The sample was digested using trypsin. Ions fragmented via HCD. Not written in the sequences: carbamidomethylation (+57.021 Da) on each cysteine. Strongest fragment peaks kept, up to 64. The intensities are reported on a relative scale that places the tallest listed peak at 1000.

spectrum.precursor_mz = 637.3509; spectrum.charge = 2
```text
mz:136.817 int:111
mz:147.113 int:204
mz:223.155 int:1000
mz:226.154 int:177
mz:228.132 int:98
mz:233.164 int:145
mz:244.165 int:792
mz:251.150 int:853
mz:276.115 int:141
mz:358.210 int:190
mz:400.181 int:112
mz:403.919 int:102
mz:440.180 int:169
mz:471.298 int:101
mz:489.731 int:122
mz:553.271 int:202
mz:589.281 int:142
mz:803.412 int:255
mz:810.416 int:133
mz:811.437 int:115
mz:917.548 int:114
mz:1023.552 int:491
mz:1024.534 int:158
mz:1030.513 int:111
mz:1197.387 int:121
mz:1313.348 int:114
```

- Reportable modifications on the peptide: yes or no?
  No, none to report.

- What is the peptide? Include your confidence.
  HLFEYLLNPK, 0.99

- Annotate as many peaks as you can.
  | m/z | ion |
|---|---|
| 147.113 | y1 |
| 244.165 | y2 |
| 358.210 | y3 |
| 471.298 | y4 |
| 1023.552 | y8 |
| 251.150 | b2 |
| 803.412 | b6 |
| 226.154 | y2-H2O |
| 223.155 | a2 |
| 440.180 | internal FEY |

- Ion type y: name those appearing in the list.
  y1, y2, y3, y4 and y8.

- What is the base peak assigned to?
  The signal at m/z 223.155 is annotated a2: the first 2 residues (HL), charge 1+, minus CO.